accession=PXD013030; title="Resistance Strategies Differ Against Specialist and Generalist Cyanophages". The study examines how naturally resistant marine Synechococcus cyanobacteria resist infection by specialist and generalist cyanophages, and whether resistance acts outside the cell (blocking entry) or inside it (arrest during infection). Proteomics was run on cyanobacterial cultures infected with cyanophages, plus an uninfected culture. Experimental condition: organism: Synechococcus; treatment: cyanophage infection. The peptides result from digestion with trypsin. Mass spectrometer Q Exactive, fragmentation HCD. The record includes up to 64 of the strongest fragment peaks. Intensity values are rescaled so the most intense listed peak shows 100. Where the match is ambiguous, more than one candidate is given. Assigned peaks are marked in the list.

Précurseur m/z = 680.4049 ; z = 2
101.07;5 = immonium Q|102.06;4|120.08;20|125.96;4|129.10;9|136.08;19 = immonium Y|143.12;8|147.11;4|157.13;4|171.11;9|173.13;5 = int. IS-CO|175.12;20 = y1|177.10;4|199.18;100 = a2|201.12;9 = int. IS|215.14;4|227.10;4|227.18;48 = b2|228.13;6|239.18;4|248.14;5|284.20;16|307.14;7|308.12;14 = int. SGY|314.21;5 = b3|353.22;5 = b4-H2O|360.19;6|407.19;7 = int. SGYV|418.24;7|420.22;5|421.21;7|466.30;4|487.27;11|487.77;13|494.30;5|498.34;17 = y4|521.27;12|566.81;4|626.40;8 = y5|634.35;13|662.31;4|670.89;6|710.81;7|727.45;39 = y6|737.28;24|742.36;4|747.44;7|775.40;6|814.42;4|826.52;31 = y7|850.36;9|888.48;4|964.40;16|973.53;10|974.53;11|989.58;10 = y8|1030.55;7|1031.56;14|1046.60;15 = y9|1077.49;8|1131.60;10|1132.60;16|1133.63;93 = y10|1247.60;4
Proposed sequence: IISGYVTQPLLR [near certain]
Formula: C63H106N16O17 | Calculated mass: 1358.7922 Da | Share of listed intensity explained: 55% | Bonds covered: 8 of 11 | Neutral mass: 1358.795 Da | Order not fixed by the main ion series: P9-L11